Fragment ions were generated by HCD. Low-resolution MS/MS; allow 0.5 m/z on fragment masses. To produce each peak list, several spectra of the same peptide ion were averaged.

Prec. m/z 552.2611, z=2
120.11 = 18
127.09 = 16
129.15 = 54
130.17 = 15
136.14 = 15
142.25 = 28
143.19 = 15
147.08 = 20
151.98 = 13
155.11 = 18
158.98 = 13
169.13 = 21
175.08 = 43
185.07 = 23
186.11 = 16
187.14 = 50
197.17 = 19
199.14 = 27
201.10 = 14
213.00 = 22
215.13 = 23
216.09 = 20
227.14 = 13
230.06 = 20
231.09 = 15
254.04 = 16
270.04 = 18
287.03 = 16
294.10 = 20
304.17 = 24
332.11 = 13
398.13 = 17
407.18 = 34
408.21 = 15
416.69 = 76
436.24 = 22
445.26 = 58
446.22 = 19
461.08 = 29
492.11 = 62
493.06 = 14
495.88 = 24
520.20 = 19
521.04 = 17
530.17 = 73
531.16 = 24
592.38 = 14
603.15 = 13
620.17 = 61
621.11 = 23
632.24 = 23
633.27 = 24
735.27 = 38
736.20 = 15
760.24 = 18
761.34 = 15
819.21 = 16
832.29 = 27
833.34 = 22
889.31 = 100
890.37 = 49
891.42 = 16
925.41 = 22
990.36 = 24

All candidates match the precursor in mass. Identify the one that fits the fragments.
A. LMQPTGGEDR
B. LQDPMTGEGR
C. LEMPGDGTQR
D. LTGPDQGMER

D

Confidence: confident, 99%
Ion assignments: 175.08 (y(1)); 187.14 (a(2)); 215.13 (b(2)); 254.04 (b(3)-H2O); 287.03 (y(2)-NH3); 304.17 (y(2)); 416.69 (y(7)++); 445.26 (y(8)++); 492.11 (y(4)); 493.06 (y(4) isotope); 495.88 (y(9)++); 603.15 (y(5)-NH3); 620.17 (y(5)); 621.11 (y(5) isotope); 735.27 (y(6)); 736.20 (y(6) isotope); 832.29 (y(7)); 889.31 (y(8)); 890.37 (y(8) isotope); 990.36 (y(9))